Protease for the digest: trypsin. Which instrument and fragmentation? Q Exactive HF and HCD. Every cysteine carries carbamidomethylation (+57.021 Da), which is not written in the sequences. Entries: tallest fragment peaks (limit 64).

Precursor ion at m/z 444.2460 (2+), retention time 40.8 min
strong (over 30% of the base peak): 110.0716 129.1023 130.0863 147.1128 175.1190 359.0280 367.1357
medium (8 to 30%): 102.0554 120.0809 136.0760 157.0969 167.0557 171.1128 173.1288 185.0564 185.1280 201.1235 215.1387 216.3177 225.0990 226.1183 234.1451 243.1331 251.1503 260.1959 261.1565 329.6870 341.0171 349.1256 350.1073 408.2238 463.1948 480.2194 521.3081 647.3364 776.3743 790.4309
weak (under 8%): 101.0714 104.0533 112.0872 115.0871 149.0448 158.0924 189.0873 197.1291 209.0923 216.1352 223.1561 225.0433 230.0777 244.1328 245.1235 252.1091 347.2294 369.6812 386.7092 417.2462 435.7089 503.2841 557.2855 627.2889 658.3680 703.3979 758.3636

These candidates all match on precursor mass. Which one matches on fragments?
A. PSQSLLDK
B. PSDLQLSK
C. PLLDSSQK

B
Matched b and y fragment ions: 3 for A, 5 for B and 2 for C.

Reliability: 99%
Peak annotations: 101.07 (Imm-Q); 129.10 (y1-H2O); 130.09 (y1-NH3); 147.11 (y1); 157.10 (a2); 216.14 (y2-H2O); 234.15 (y2); 347.23 (y3); 703.40 (y6); 790.43 (y7)